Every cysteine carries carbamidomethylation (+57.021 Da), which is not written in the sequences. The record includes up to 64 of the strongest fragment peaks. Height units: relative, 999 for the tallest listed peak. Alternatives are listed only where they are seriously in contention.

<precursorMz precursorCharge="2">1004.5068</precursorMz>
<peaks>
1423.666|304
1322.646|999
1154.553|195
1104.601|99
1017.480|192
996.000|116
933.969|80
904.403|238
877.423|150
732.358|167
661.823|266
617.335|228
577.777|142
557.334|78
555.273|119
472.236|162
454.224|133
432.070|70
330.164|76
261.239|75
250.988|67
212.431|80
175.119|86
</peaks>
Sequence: AAISELTPAHLGDDAASNVR
Probability correct: 90%
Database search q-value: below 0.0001; Protein match: 4-deoxy-L-threo-5-hexosulose-uronate ketol-isomerase (kduI, A0ABM5LXV4); Protein positions: 139-158; Organism: Bacillus atrophaeus; Order taken from the database: A1-E5, P8-A9, G12-D13, A15-V19
Labelled peaks: 175.12 [y(1)]; 330.16 [int. ISE]; 454.22 [b(5)-H2O]; 472.24 [b(5)]; 577.78 [y(11)(2+)]; 617.34 [y(6)]; 661.82 [y(13)(2+)]; 732.36 [y(7)]; 904.40 [y(9)]; 996.00 [parent-NH3(2+)]; 1017.48 [y(10)]; 1104.60 [b(11)]; 1154.55 [y(11)]; 1322.65 [y(13)]; 1423.67 [y(14)]

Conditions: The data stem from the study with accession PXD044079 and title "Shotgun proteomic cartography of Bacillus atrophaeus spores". The sample was obtained from Bacillus atrophaeus ATCC 9372. Recorded for this sample: strain: ATCC 9372; material: spores; extract: SDS-PAGE single band, trypsin digest. Protease for the digest: trypsin. Instrument used: Q Exactive HF.